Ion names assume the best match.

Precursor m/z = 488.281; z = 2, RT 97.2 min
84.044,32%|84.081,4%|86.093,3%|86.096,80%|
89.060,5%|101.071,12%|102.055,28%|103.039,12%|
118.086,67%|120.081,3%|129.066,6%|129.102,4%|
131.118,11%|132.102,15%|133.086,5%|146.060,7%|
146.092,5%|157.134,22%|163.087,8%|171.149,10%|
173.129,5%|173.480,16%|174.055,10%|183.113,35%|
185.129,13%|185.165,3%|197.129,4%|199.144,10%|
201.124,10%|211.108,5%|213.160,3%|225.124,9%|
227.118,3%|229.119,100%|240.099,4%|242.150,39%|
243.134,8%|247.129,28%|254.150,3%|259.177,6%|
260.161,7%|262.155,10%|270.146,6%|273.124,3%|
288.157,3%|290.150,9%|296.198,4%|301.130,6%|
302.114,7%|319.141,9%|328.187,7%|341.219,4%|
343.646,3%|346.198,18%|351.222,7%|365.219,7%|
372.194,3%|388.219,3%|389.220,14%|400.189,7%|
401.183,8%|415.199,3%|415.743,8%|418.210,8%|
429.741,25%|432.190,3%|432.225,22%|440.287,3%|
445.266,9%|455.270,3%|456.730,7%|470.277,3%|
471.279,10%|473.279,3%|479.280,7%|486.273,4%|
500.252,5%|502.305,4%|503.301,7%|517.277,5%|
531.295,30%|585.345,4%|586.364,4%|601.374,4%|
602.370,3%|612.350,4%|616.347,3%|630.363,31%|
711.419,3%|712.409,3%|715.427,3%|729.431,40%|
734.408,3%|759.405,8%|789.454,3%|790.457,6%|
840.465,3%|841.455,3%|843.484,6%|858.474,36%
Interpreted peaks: 118.086 is y1, 247.129 is y2, 346.198 is y3, 734.408 is y7, 242.150 is b2, 502.305 is b4, 630.363 is b6, 729.431 is b7, 858.474 is b8, 229.119 is y2-H2O, 328.187 is y3-H2O, 225.124 is b2-NH3, 612.350 is b6-H2O, 711.419 is b7-H2O, 712.409 is b7-NH3, 840.465 is b8-H2O, 841.455 is b8-NH3, 101.071 is a1, 602.370 is a6, 129.066 is int. GA, 389.220 is int. IFGA, 84.044 is immonium E-H2O, 86.096 is immonium L/I, 102.055 is immonium E, 120.081 is immonium F
Interpretation: QLIFGAVEV - 0.90
Formula: C46H74N10O13
Bonds covered: 5 of 8
Organism: Homo sapiens
Measured neutral mass: 974.547 Da
Residues the ladder does not order: Q1-L2, I3-F4, G5-A6

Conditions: Source organism: Homo sapiens. The sample: run type: fraction series; strain: SK-N-MC expressing HLA-A*02:01; material: cells; health: Ewing sarcoma; treatment: interferon gamma; dose: 100 IU/mL; time: 24 h; extract: HLA class I peptides (bb7.2 immunoprecipitation); fraction: 3. Was there a digestion step? No, the peptides were measured without protease treatment. Precursors were fragmented using HCD; instrument: Orbitrap Fusion.